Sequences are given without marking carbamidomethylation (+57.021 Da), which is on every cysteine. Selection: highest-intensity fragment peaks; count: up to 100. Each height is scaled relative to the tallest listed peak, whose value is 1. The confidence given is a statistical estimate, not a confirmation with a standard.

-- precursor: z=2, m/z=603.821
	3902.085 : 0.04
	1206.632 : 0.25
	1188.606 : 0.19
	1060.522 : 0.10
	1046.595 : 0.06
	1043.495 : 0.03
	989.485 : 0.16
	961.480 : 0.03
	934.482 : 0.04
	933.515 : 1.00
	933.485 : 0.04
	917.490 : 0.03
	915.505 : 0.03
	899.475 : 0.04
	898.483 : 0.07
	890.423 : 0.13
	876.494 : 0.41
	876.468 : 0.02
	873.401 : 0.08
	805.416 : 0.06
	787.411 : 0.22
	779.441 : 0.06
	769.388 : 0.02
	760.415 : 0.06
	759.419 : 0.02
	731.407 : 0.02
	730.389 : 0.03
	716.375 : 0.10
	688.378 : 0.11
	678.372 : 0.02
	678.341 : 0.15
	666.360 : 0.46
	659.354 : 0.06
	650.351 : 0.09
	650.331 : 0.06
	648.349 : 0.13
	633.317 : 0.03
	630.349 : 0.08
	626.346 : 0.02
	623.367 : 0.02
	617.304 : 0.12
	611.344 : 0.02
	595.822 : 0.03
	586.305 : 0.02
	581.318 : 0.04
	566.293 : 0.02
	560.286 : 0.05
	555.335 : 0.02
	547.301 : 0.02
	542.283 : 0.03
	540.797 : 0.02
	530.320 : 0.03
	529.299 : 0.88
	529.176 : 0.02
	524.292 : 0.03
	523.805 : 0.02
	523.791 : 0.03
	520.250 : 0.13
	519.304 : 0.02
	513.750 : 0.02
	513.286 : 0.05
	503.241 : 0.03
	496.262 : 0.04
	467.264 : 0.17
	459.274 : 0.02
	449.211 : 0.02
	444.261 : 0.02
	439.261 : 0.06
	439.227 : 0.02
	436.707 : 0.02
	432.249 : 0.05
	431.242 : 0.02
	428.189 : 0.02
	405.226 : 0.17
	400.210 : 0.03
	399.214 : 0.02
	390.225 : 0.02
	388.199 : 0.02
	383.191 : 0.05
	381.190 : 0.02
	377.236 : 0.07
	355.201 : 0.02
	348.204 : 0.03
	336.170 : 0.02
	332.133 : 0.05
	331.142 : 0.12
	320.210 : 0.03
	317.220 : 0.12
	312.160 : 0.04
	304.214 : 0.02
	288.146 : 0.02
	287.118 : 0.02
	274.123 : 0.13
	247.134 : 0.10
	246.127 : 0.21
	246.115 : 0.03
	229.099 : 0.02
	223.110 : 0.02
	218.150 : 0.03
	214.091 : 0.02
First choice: CLGPLHPDVAK (almost certain)
PTMs: only the fixed ones
Formula: C53H87N15O15S
Matched intensity: 63%
Order not shown by the fragments: none
Annotated peaks: y2 = 218.150 | a2 = 246.127 | b2 = 274.123 | y3 = 317.220 | b3 = 331.142 | internal PLH = 348.204 | internal PDVA = 383.191 | b7^2 = 388.199 | y7^2 = 390.225 | internal GPLH = 405.226 | b4 = 428.189 | y4 = 432.249 | b8-H2O^2 = 436.707 | y9^2 = 467.264 | y10^2 = 523.805 | y5 = 529.299 | internal PLHPD = 560.286 | y6-H2O = 648.349 | internal PLHPDV = 659.354 | y6 = 666.360 | b6 = 678.341 | y7 = 779.441 | y8 = 876.494 | b8 = 890.423 | y9-H2O = 915.505 | y9 = 933.515 | b9 = 989.485 | y10 = 1046.595 | b10 = 1060.522 | parent = 1206.632

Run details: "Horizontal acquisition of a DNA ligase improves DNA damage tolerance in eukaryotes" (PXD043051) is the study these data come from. Sample from Adineta vaga. Experimental condition: material: whole animal soluble protein extract. The protein sample was treated with trypsin for digestion. Acquired on timsTOF Pro.